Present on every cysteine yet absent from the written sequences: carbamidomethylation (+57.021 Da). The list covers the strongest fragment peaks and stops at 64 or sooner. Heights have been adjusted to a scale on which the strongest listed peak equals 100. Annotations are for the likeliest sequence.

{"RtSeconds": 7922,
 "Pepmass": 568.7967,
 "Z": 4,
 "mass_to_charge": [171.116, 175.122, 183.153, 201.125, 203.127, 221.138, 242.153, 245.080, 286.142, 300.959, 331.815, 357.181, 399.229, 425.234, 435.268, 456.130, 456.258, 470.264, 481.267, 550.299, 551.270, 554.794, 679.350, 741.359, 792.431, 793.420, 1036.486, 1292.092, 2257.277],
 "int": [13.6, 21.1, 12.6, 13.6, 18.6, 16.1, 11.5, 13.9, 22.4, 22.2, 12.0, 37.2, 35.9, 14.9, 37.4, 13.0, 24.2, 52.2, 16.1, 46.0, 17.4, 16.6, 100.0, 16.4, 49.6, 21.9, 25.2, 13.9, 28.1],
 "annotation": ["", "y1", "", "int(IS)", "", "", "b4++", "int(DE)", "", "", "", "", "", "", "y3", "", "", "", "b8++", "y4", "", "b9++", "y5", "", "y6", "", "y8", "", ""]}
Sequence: KKPEISFMFQDEIEDFLR [confident, 99%]
Modifications: none | Elemental formula: C104H158N24O31S | Monoisotopic mass: 2271.1246 Da | Bonds covered: 9 of 17 | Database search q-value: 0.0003

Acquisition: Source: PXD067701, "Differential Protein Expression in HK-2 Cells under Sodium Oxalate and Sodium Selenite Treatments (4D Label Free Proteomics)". The sample was obtained from Homo sapiens. The sample: strain: HK-2; material: cells. enzyme=trypsin. Note that the data were acquired on Q Exactive with HCD fragmentation.